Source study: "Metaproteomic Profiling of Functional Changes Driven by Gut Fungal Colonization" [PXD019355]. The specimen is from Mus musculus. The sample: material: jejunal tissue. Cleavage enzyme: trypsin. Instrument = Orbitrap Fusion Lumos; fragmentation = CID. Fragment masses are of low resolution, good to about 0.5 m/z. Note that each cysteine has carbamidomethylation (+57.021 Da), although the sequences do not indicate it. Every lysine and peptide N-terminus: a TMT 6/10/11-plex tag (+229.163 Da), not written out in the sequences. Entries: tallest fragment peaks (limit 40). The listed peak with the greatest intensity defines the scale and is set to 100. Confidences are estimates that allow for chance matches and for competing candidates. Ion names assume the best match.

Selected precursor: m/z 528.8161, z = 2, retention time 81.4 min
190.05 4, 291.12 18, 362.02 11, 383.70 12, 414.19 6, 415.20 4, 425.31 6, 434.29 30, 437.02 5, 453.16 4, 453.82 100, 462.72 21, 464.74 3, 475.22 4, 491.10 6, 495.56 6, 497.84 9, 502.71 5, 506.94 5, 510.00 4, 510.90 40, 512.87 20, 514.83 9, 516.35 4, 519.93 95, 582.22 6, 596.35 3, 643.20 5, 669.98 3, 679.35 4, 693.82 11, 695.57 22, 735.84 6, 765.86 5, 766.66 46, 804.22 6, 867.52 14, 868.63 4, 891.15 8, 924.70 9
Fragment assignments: 519.93 = prec-H2O++, 766.66 = b6, 695.57 = b5, 291.12 = y3, 867.52 = b7, 362.02 = y4, 924.70 = b8, 414.19 = b2, 582.22 = b4, 643.20 = y7, 190.05 = y2, 475.22 = y5, 868.63 = b7 13C
Ranking:
- LAPALATGN	almost certain, 99%
Modifications: only the fixed ones
Formula: C44[13C]4H82N11[15N]O14
Intensity explained: 42%
From protein: Aldehyde dehydrogenase X, mitochondrial (Aldh1b1, Q9CZS1)
Residues: 198-206
Peptide ends: one end was not made by the enzyme
Order not fixed by the main ion series: L1-A2, P3-A4